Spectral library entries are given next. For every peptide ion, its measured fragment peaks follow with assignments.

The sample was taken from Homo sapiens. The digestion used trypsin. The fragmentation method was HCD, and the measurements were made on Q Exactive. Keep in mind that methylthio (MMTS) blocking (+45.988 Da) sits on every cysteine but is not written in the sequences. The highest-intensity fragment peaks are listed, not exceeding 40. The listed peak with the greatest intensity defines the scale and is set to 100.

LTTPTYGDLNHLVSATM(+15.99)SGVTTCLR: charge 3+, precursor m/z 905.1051
187.144 22 [a2], 197.128 71 [b2-H2O]
199.107 26 [internal-TP], 215.138 19 [b2]
259.168 22, 298.174 54 [b3-H2O]
449.707 28, 491.224 29
500.227 23, 548.266 19
639.295 59 [y5], 738.363 21 [y6]
795.381 66 [y7], 813.386 19
882.412 100 [y8], 898.405 24
965.454 25 [y9-CH4SO], 1011.486 25
1018.975 25 [y19²⁺], 1029.445 31 [y9]
1066.506 28, 1068.506 19 [y20-CH4SO²⁺]
1100.508 21 [y20²⁺], 1110.551 41
1130.489 31 [y10], 1137.534 26 [y11-CH4SO]
1151.027 21 [y21²⁺], 1151.532 33 [y21²⁺+i]
1167.556 44 [y22-CH4SO²⁺], 1191.062 25 [y22-NH3²⁺]
1199.562 67 [y22²⁺], 1201.536 27 [y11]
1218.581 21, 1224.564 91 [y12-CH4SO]
1250.581 28, 1288.564 86 [y12]
1323.636 52 [y13-CH4SO], 1387.649 58 [y13]
1436.710 30 [y14-CH4SO], 1500.721 23 [y14]
Match probability: 99%

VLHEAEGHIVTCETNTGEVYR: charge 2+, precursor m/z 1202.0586
175.117 7 [y1], 211.847 5
267.108 8 [internal-HE], 320.135 6
350.216 50 [b3], 467.188 10 [internal-HEAE]
479.263 37 [b4], 550.293 28 [b5]
633.276 7, 679.333 31 [b6]
736.357 26 [b7], 845.415 25 [a8]
873.416 80 [b8], 939.448 29 [y8]
958.484 9, 986.502 63 [b9]
1027.442 25 [y18²⁺], 1085.562 29 [b10]
1086.956 10 [y19-H2O²⁺], 1087.472 9 [y19-NH3²⁺]
1095.973 48 [y19²⁺], 1152.507 11 [y20²⁺]
1153.014 22 [y20²⁺+i], 1193.032 27 [precursor-H2O²⁺]
1194.010 19, 1217.489 29 [y10]
1318.527 79 [y11], 1417.603 100 [y12]
1530.684 61 [y13], 1667.750 41 [y14]
1724.763 59 [y15], 1853.817 28 [y16]
1924.827 36 [y17], 1925.855 21
2054.863 12
Match probability: 99%